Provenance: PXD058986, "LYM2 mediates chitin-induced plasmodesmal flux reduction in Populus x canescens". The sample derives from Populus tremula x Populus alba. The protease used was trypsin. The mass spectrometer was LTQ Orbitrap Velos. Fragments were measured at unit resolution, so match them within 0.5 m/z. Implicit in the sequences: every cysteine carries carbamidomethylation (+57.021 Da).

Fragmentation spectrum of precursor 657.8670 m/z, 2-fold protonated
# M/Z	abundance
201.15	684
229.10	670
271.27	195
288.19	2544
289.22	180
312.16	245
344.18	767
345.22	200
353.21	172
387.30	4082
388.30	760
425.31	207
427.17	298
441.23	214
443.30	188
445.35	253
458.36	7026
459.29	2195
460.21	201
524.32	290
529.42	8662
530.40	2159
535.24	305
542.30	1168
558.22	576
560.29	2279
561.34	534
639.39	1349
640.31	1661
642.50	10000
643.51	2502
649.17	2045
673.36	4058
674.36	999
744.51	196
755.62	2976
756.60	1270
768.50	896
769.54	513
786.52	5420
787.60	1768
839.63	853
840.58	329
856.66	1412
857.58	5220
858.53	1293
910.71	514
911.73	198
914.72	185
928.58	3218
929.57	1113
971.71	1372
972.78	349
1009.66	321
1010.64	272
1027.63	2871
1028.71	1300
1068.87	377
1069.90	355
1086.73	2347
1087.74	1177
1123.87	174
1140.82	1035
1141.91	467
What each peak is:
201.15,a2
229.10,b2
271.27,y2-NH3
288.19,y2
344.18,b3
387.30,y3
388.30,y3 M+1
441.23,b4-H2O
458.36,y4
459.29,b4
460.21,b4 M+1
529.42,y5
530.40,y5 M+1
542.30,b5-H2O
560.29,b5
561.34,b5 M+1
642.50,y6
643.51,y6 M+1
649.17,prec-H2O 2+
673.36,b6
674.36,b6 M+1
755.62,y7
756.60,y7 M+1
768.50,b7-H2O
769.54,b7-H2O M+1
786.52,b7
787.60,b7 M+1
839.63,y8-NH3
840.58,y8-NH3 M+1
856.66,y8
857.58,b8
858.53,b8 M+1
928.58,b9
929.57,b9 M+1
971.71,y9
972.78,y9 M+1
1009.66,b10-H2O
1027.63,b10
1028.71,b10 M+1
1086.73,y10
1087.74,y10 M+1
1140.82,b11
1141.91,b11 M+1
ID: DLDDTLIAAVIR
Probability correct: 99%
PTMs: none
Molecular formula: C57H99N15O20
Matched intensity: 92%
Precursor neutral mass: 1313.719 Da
Order not fixed by the main ion series: D1-L2